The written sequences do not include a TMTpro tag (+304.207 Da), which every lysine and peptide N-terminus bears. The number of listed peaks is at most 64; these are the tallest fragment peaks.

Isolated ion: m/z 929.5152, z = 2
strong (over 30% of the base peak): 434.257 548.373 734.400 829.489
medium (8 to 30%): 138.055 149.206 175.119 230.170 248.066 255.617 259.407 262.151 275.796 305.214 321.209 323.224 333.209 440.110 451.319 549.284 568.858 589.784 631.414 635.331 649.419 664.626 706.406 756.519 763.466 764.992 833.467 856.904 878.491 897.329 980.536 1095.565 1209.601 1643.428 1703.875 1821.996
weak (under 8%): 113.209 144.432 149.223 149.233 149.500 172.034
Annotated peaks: 451.319 = y1+, 548.373 = y2+, 649.419 = y3+, 763.466 = y4+, 878.491 = y5+, 434.257 = b1+, 635.331 = b3+, 734.400 = b4+, 833.467 = b5+, 980.536 = b6+, 1095.565 = b7+, 1209.601 = b8+, 631.414 = y3-H2O+, 706.406 = a4+, 305.214 = whole tag
Peptide call: ENSVVFN[Deamidated]NTPK, probability 98%
Modified residues: deamidation on N7 | Explained intensity: 48% | Bond coverage: 9 of 10 | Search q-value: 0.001 | Protein's organism: Mus musculus | Neutral mass: 1857.016 Da | Order not shown by the fragments: N2-S3

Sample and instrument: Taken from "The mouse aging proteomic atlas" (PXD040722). The sample derives from Mus musculus. Conditions of this sample: strain: C57BL/6J; genotype: wild type; mixed in run: ages 6, 15, 24 and 30 months. The protease here was trypsin. Measurements were performed with Orbitrap Fusion Lumos as the instrument.